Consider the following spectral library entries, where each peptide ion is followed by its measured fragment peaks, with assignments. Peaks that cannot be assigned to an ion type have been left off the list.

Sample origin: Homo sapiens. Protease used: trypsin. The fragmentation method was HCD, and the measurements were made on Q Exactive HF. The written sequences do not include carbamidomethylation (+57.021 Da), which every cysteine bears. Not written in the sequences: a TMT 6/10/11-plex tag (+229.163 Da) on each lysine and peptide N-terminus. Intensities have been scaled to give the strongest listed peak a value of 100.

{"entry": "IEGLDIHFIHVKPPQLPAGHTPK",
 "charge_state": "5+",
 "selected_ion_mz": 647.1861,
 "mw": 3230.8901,
 "mz_array": [110.072, 120.081, 167.093, 195.088, 226.119, 230.170, 237.168, 251.150, 285.135, 315.259, 323.171, 343.254, 347.216, 376.276, 398.219, 436.256, 457.334, 459.771, 472.297, 473.329, 504.290, 529.318, 556.366, 574.376, 577.824, 594.393, 621.042, 634.367, 642.402, 680.429, 702.895, 707.477, 728.429, 757.429, 870.513, 918.535, 931.059, 936.547, 1007.573, 1154.641],
 "intensity_array": [100, 18, 5, 5, 6, 48, 7, 10, 4, 3, 8, 8, 5, 28, 11, 8, 5, 5, 6, 74, 23, 7, 3, 8, 10, 6, 6, 5, 6, 5, 5, 5, 4, 67, 33, 6, 7, 5, 5, 3],
 "ion": ["immonium H", "immonium F", "internal GH-CO", "internal GH", "internal PQ", "cleaved tag", "y2²⁺", "internal IH", "internal HF", "a1", "internal PPQ", "b1", "y4-H2O²⁺", "y1", "internal IHF", "internal PPQL", "internal VK", "y7-H2O²⁺", "b2", "y2", "b7²⁺", "b3", "y3-H2O", "y3", "b8²⁺", "internal HVK", "b12³⁺", "b9²⁺", "b4", "internal KPPQ", "b10²⁺", "internal IHVK", "b15³⁺", "b5", "b6", "y7-H2O", "b12²⁺", "y7", "b7", "b8"]}
Match probability: 0.99